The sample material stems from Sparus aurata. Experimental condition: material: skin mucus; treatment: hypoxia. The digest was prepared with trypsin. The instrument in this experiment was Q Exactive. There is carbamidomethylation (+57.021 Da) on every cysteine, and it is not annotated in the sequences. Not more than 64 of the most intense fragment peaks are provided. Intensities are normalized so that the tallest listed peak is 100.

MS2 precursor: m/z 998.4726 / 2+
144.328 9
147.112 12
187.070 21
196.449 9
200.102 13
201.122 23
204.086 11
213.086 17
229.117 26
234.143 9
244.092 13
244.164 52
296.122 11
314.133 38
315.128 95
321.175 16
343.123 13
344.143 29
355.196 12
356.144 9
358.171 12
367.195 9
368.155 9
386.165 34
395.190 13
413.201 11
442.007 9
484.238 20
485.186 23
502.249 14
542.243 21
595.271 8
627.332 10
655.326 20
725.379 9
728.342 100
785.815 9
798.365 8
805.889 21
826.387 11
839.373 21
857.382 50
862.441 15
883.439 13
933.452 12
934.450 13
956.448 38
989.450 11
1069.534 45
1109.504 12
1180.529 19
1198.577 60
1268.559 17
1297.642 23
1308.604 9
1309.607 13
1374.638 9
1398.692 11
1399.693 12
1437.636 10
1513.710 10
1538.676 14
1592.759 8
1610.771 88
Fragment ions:
  147.112 y1
  244.164 y2
  502.249 y4
  728.342 y6
  857.382 y7
  956.448 y8
  1069.534 y9
  1198.577 y10
  1297.642 y11
  1398.692 y12
  1513.710 y13
  1610.771 y14
  805.889 y14^2+
  187.070 b2
  315.128 b3
  386.165 b4
  798.365 b8
  355.196 y3-18
  484.238 y4-18
  839.373 y7-18
  1592.759 y14-18
  368.155 b4-18
  358.171 a4
  200.102 internal-QA
  201.122 internal-TV
  213.086 internal-PD
  229.117 internal-VE
  244.092 internal-DQ
  296.122 internal-PDT-18
  314.133 internal-PDT
  356.144 internal-EPE
  413.201 internal-PDTV
  485.186 internal-EPEE
  542.243 internal-PDTVE
  655.326 internal-PDTVEL
  1399.693 y12 M+1
Candidate: ADQAPDTVELVEPEEEPK (99%)
Elemental formula: C85H134N20O35
Mass error: -0.7 ppm
Share of listed intensity explained: 75%
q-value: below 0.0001
Protein: Alpha-adducin (ADD1, A0A671VUE0)
Residues the ladder does not order: A1-D2, P13-E14